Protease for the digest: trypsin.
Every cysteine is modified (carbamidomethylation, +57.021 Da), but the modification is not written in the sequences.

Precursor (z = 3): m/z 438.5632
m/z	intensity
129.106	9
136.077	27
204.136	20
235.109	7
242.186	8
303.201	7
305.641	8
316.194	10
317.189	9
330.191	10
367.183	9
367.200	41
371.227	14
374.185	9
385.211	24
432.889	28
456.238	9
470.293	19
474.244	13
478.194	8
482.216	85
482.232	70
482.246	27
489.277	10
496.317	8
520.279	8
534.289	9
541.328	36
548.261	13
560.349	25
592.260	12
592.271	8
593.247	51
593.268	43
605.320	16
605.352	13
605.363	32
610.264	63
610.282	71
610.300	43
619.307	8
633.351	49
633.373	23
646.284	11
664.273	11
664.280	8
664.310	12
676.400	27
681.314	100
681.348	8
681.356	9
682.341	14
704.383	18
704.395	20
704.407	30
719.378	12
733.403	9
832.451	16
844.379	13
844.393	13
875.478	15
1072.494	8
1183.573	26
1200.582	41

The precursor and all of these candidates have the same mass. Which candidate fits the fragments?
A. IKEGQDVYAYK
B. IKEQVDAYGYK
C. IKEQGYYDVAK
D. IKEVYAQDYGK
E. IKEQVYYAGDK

Choice D, IKEVYAQDYGK. The b and y ions that match come to 4 for A, 6 for B, 5 for C, 17 for D and 4 for E.

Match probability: 0.99
Peaks accounted for: 204.136 (y2), 367.200 (y3), 482.232 (y4), 610.282 (y5), 305.641 (y5 2+), 681.314 (y6), 844.379 (y7), 1072.494 (y9), 1200.582 (y10), 242.186 (b2), 371.227 (b3), 470.293 (b4), 633.351 (b5), 317.189 (b5 2+), 704.395 (b6), 832.451 (b7), 474.244 (b8 2+), 592.271 (y5-H2O), 593.247 (y5-NH3), 1183.573 (y10-NH3), 605.363 (a5), 676.400 (a6), 432.889 (precursor-NH3 3+), 478.194 (int. YAQD), 136.077 (immonium Y)